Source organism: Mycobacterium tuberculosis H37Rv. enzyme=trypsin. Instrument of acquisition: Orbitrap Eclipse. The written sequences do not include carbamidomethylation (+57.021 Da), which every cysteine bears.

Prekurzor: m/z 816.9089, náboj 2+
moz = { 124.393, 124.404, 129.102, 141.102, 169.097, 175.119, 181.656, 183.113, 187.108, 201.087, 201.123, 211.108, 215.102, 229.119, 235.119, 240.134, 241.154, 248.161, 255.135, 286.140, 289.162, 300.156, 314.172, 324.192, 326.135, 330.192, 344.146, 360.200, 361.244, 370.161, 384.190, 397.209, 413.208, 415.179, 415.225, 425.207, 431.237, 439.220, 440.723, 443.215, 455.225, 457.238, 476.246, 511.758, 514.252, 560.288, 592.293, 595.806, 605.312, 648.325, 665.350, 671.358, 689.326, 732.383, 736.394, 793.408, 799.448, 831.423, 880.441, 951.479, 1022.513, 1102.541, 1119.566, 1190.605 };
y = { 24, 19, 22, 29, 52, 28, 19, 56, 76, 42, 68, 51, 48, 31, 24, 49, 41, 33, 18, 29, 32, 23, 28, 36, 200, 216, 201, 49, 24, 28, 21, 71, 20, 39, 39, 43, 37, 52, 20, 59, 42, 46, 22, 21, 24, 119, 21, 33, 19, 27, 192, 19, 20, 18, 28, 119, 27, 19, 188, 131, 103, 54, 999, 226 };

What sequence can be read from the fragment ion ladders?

In neutral form, the 2+ precursor at m/z 816.9089 has a mass of 1631.803 Da.

y series read C-terminus first; origin at water plus a proton (19.018):
y1 175.119: +156.101 = R
y(n) 289.162: +114.043 = a gap consistent with N, or G + G
y(n) 360.200: +71.038 = A
y(n) 431.237: +71.037 = A
y(n) 665.350: +234.113 = a mass that would fit A + Y, or F + S, or H + P
y(n) 793.408: +128.058 = a mass that would fit Q, or A + G
y(n) 880.441: +87.033 = S
y(n) 951.479: +71.038 = A
y(n) 1022.513: +71.034 = A
y(n) 1119.566: +97.053 = P
y(n) 1190.605: +71.039 = A
From the last y ion to the whole peptide (MH+): 442.21 = an unresolved gap

Beginning at a proton (1.007), read the b ions from the N-terminus:
b2 229.119: +228.112 = a mass that would fit D + L/I, or E + V, or M + P
b3 344.146: +115.027 = D
b4 443.215: +99.069 = V
b5 514.252: +71.037 = A

These steps get as far as [gap 228.112]DVAPAAS[gap 128.058][gap 234.113]AA[gap 114.043]R, leaving the gaps open.

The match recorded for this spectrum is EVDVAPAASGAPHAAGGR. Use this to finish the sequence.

Gap 228.112 -> EV (228.111)
Gap 128.058 -> GA (128.059)
Gap 234.113 -> PH (234.112)
Gap 114.043 -> GG (114.043)
Its calculated mass is 1631.802 Da, and the precursor gives 1631.803.

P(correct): 99%
Fragment assignments:
ion	m/z
y_1	175.119
y_3	289.162
y_4	360.200
y_5	431.237
y_7	665.350
y_9	793.408
y_9^2+	397.209
y_10	880.441
y_10^2+	440.723
y_11	951.479
y_11^2+	476.246
y_12	1022.513
y_12^2+	511.758
y_13	1119.566
y_13^2+	560.288
y_14	1190.605
y_14^2+	595.806
b_2	229.119
b_3	344.146
b_4	443.215
b_5	514.252
y_7-17	648.325
y_13-17	1102.541
b_2-18	211.108
b_3-18	326.135
b_4-18	425.207
a_2	201.123
AP-28 internal	141.102
AP internal	169.097
VD-28 internal	187.108
VD internal	215.102
PH internal	235.119
APA internal	240.134
DVA internal	286.140
VDV internal	314.172
PAASG internal	384.190
PAASGA internal	455.225